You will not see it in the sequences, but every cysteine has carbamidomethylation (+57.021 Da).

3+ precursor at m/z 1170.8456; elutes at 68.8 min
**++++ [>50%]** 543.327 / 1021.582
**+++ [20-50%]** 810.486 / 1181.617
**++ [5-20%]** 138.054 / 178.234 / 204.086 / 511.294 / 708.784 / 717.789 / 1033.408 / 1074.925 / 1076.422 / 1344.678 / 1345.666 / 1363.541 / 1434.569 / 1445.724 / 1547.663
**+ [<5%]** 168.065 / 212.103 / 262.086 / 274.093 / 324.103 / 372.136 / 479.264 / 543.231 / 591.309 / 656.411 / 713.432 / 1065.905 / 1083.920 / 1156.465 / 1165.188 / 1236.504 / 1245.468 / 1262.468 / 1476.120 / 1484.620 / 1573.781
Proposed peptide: TCQGN[+0.9840]GRWDGETAICDDGATYCPNPGIPLGTR [uncertain, 40%] or something unlisted [uncertain, 60%]
Precursor neutral mass: 3509.515 Da
Ion assignments: y5 at 543.327, y10 at 1021.582, y8 at 810.486, y11 at 1181.617, y13 at 1445.724, y12 at 1344.678, b14 at 1547.663, y10++ at 511.294, b9 at 1076.422, b13++ at 717.789, b13-H2O++ at 708.784, b20-H2O++ at 1074.925, b13 at 1434.569, b12 at 1363.541, b19++ at 1033.408, b21-H2O++ at 1156.465, y11++ at 591.309, y7 at 713.432, b22++ at 1245.468, y6 at 656.411, b3-H2O at 372.136, b2 at 262.086, internal-PN at 212.103, b20++ at 1083.920, internal-PNPGI at 479.264, b27++ at 1484.620, internal-YC at 324.103, y15 at 1573.781

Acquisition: Peptides were produced with trypsin as the protease. Setup: Orbitrap Fusion Lumos, HCD.